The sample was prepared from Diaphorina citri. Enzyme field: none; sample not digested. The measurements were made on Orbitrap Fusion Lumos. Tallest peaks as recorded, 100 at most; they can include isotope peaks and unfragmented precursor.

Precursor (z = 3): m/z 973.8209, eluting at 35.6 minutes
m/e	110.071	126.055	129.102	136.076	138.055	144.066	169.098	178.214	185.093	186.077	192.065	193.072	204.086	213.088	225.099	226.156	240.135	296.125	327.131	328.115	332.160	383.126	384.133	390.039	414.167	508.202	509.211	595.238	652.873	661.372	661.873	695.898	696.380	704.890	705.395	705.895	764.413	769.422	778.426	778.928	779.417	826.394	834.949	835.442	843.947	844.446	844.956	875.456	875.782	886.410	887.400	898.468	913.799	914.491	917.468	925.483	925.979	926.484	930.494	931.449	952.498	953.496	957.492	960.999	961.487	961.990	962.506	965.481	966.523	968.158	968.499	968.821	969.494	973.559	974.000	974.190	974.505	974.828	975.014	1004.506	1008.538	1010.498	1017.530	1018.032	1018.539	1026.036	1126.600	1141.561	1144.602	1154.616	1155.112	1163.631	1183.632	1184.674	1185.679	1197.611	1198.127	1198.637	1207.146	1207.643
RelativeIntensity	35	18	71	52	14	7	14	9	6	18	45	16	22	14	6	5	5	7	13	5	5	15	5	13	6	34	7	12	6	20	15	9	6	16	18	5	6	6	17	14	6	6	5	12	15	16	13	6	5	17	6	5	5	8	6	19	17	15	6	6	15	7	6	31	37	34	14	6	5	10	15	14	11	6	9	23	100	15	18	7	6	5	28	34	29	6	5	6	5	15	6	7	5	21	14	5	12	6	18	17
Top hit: KPIVREFKADHSFMYAIKYSPDNY - 99%
Mods: none | Molecular formula: C136H199N33O37S | Precursor mass error: -0.6 ppm | Matched intensity: 45% | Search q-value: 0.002 | From protein: Uncharacterized protein LOC113471532 (LOC113471532, A0A3Q0JIL5) | Neutral mass: 2918.441 Da
Peaks accounted for: 136.076 (immonium Y), 110.071 (immonium H), 508.202 (y4), 1018.032 (b17²⁺ isotope), 960.999 (b16²⁺), 1018.539 (b17²⁺ 2nd isotope), 1017.530 (b17²⁺), 1184.674 (b10), 661.372 (b11²⁺), 925.483 (b15²⁺), 705.395 (b12²⁺ isotope), 778.426 (b13²⁺), 886.410 (y7), 925.979 (b15²⁺ isotope), 844.446 (b14²⁺ isotope), 704.890 (b12²⁺), 952.498 (b16-NH3²⁺), 926.484 (b15²⁺ 2nd isotope), 1154.616 (b19-NH3²⁺), 843.947 (b14²⁺), 968.499 (parent-NH3³⁺ isotope), 661.873 (b11²⁺ isotope), 778.928 (b13²⁺ isotope), 1185.679 (b10 isotope), 327.131 (internal PDN), 595.238 (y5), 835.442 (b14-NH3²⁺), 1198.127 (b20-NH3²⁺), 968.158 (parent-NH3³⁺), 695.898 (b12-H2O²⁺), 296.125 (y2), 696.380 (b12-NH3²⁺), 769.422 (b13-H2O²⁺), 652.873 (b11-NH3²⁺), 1008.538 (b17-H2O²⁺), 1198.637 (b20-NH3²⁺ isotope), 1155.112 (b19-NH3²⁺ isotope), 1197.611 (b20-H2O²⁺), 226.156 (b2), 834.949 (b14-H2O²⁺), 705.895 (b12²⁺ 2nd isotope)